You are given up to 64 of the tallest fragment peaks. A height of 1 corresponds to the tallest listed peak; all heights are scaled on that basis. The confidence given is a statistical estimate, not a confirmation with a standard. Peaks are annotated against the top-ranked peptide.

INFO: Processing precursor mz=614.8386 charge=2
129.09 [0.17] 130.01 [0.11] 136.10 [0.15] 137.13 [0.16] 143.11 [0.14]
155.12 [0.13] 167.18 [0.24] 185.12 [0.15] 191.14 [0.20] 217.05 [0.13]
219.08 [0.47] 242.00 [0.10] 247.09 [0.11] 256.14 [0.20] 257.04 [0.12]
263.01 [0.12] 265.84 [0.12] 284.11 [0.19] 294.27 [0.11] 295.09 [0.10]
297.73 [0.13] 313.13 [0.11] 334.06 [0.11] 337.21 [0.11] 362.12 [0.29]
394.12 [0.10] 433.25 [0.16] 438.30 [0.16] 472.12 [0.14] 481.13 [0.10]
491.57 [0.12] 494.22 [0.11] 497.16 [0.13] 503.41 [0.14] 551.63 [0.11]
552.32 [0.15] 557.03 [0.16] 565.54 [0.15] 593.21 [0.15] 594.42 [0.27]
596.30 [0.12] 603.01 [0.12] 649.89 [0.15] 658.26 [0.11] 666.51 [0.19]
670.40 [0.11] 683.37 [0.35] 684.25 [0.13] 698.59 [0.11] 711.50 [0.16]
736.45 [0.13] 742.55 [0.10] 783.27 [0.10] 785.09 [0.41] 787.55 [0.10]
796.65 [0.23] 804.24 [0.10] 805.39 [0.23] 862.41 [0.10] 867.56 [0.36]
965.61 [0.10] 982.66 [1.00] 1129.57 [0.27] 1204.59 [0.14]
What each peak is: 155.12: y1 +K(+8); 438.30: y3 +FK(+8); 552.32: y4 +N; 683.37: y5 +M; 867.56: y7 +AI; 982.66: y8 +D; 1129.57: y9 +F; 565.54: y9^2+; 247.09: b2 +VF; 362.12: b3 +D; 433.25: b4 +A; 137.13: y1-H2O; 219.08: a2; 684.25: y5 13C
Ranking:
1. VFDAIMNFK(+8)K(+8)	99%
Chemical formula: C45[13C]12H89N9[15N]4O14S
Calculated mass: 1227.6657 Da
Precursor error: -2.5 ppm
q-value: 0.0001
Neutral mass: 1227.663 Da

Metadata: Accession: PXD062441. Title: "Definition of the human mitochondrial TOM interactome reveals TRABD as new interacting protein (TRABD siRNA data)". In terms of species, the sample is from Homo sapiens. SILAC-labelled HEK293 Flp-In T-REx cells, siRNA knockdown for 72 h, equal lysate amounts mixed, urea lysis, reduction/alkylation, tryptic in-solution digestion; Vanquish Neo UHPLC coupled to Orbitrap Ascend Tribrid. Experimental condition: strain: HEK293 Flp-In T-REx; material: whole cell lysate; medium: SILAC DMEM high glucose with 10% dialyzed FBS; time: 72 h after siRNA transfection; silac mix: TRABD siRNA versus non-targeting siRNA. The proteins underwent trypsin digestion. Spectra were acquired by HCD fragmentation; the instrument was Orbitrap Ascend. Fragment masses are of low resolution, good to about 0.5 m/z.